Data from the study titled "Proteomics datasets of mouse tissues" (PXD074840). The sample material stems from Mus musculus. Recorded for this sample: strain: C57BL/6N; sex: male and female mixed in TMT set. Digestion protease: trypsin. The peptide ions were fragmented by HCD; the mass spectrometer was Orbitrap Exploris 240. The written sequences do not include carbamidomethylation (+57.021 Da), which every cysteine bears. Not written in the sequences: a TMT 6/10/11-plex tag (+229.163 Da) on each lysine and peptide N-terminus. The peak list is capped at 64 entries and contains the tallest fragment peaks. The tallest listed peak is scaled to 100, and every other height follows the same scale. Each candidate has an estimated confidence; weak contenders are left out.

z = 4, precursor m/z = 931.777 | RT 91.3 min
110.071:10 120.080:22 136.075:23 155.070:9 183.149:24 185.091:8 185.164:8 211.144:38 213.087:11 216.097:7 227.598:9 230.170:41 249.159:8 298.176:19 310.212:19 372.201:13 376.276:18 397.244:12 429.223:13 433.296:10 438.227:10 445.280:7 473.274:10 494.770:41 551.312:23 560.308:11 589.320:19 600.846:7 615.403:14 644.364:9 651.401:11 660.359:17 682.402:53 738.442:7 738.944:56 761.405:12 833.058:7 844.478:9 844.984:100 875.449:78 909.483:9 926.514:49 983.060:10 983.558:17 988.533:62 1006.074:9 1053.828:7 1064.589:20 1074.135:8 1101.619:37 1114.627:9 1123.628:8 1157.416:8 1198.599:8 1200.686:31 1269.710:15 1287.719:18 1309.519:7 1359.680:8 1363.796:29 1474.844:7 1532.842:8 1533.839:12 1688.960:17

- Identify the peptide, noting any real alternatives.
  IMDATNILVSPLVYLYPDIPKEEAFGK (99%)

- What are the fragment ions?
  y11^2 844.984, b6 875.449, b7 988.533, y9^2 738.944, y8^2 682.402, y12^2 926.514, cleaved tag 230.170, int PL 211.144, b8 1101.619, b9 1200.686, y8 1363.796, int PL-CO 183.149, Y immonium 136.075, F immonium 120.080, y14^2 1064.589, int PLV 310.212, b3 589.320, int SPL 298.176, y1 376.276, b10 1287.719, y11 1688.960, y13^2 iso1 983.558, b4 660.359, b10-H2O 1269.710, b5 761.405, int LVSP 397.244, int PD 213.087, y4 651.401, y13^2 983.060, int PLVY 473.274, y2 433.296, y6 909.483, int SP 185.091, int TN 216.097

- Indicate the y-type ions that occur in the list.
  y1, y2, y4, y6, y8, y9, y11, y12, y13 and y14.

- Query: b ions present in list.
  b3, b4, b5, b6, b7, b8, b9 and b10.